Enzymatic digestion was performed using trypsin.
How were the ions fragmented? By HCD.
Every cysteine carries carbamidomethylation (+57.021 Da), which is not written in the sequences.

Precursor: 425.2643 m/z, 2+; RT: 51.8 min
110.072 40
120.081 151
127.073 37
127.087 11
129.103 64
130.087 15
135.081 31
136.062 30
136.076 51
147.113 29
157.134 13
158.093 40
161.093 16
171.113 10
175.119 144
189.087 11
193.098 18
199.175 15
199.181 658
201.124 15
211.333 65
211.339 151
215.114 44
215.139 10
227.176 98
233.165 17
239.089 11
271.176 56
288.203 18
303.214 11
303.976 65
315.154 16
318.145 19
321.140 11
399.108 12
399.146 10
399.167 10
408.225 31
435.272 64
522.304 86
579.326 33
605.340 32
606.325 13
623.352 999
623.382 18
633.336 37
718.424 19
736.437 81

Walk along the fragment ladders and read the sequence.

The neutral mass calculated from the precursor m/z 425.2643 and charge 2+ is 848.514 Da.

Reading the y ions from the C-terminus, with water plus a proton (19.018) as the start:
y1 175.119: +156.101 = R
y2 288.203: +113.084 = L/I
y3 435.272: +147.069 = F
y4 522.304: +87.032 = S
y5 623.352: +101.048 = T
y6 736.437: +113.085 = L/I
Remaining mass between the last y ion and MH+: 113.08 = L/I

The peptide LITSFIR is the match, with a theoretical mass of 848.512 Da. These steps cannot tell L from I.

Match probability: 0.99
Annotated peaks: y5 at 623.352; a2 at 199.181; F immonium at 120.081; y1 at 175.119; b2 at 227.176; y4 at 522.304; y6 at 736.437; y3 at 435.272; y2-NH3 at 271.176; y1-NH3 at 158.093; y5-H2O at 605.340; y6-H2O at 718.424; y2 at 288.203; int. TS-CO at 161.093; y5-NH3 at 606.325; int. TS at 189.087; int. IT at 215.139